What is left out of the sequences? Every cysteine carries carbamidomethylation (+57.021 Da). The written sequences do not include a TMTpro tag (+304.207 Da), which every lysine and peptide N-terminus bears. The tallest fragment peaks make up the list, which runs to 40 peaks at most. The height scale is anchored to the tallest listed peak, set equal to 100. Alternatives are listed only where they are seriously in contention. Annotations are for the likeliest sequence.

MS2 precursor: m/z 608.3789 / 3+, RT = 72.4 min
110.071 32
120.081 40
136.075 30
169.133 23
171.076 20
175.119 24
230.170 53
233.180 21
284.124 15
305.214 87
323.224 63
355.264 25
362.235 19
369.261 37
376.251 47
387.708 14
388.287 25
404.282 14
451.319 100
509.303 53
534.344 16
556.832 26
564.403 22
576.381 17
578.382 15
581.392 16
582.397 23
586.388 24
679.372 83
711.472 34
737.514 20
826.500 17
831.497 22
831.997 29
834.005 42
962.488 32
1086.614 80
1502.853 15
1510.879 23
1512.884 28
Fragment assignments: 451.319: y1; 564.403: y2; 711.472: y3; 826.500: y4; 1086.614: y6; 737.514: b1; 369.261: b1(2+); 556.832: b4(2+); 120.081: imm. F; 136.075: imm. Y; 305.214: intact tag
Proposed peptides:
  KPYN(deam)FLK [firm, 99%]
Elemental formula: C69[13C]21H142N12[15N]6O20
Mass error: -1.4 ppm
Explained intensity: 37%
Bond coverage: 5 of 6
Organism: Homo sapiens
Observed mass: 1822.115 Da
Order not fixed by the main ion series: P2-Y3

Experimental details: Source organism: Homo sapiens. The digestion used trypsin. Data were collected with HCD fragmentation on Orbitrap Exploris 480.